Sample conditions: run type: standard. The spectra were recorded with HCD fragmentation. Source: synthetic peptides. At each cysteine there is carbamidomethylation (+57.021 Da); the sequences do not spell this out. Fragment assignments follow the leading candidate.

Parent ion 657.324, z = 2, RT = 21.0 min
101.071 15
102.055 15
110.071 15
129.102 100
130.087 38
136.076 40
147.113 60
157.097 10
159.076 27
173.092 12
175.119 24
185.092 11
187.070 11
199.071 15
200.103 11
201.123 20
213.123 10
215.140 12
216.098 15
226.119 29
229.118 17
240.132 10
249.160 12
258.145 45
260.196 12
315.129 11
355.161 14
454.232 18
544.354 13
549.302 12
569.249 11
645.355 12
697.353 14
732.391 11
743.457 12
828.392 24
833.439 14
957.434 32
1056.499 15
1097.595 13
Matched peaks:
102.055  imm. E
129.102  y1-H2O
130.087  y1-NH3
136.076  imm. Y
147.113  y1
157.097  int GV
159.076  b2
201.123  int VE-CO
229.118  int VE
240.132  b3-H2O
258.145  b3
454.232  y4
569.249  y5
697.353  y6
828.392  y7
957.434  y8
1056.499  y9
Top hit: TGVVEMKDSGYK (very strong)
Formula: C56H92N14O20S | Share of listed intensity explained: 61% | Cleavages seen: 8 of 11